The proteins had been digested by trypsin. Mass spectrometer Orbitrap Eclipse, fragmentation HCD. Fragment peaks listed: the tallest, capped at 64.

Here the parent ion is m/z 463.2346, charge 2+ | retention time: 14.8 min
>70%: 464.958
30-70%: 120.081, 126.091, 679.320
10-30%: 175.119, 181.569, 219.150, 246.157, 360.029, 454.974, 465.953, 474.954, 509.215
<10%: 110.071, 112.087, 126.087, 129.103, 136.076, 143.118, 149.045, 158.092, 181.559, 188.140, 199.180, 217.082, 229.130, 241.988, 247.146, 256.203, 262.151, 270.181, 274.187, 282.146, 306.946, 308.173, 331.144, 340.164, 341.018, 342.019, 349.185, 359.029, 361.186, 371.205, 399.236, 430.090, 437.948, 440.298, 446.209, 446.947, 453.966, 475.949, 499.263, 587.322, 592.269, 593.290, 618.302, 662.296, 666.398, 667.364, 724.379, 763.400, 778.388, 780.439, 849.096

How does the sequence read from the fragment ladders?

Precursor at m/z 463.2346 and 2+, hence neutral mass 924.455 Da.

Reading from the C-terminal end, the y series starts at water plus a proton (19.018):
y1 175.119: +156.101 = R
y2 262.151: +87.032 = S
y3 349.185: +87.034 = S
y4 509.215: +160.030 = C(+57.02)
y 679.320: +170.105 = a gap consistent with A + V, or G + L/I
y 778.388: +99.068 = V
Difference between MH+ and the last y ion: 147.07 = F

The steps fix FV[gap 170.105]C[+57.0215]SSR, where a mass stands for residues that they leave open.

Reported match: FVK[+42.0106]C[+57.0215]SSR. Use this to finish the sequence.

170.105: K[+42.0106], 170.106 by calculation
Its calculated mass is 924.449 Da, and the precursor gives 924.455.

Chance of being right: 99%
Matched peaks:
* 175.119 = y1+
* 262.151 = y2+
* 349.185 = y3+
* 509.215 = y4+
* 679.320 = y5+
* 340.164 = y5++
* 778.388 = y6+
* 247.146 = b2+
* 158.092 = y1-NH3+
* 662.296 = y5-NH3+
* 399.236 = b3-H2O+
* 219.150 = a2+
* 112.087 = imm R-NH3
* 120.081 = imm F
* 126.091 = imm K(ac)-NH3
* 143.118 = imm K(ac)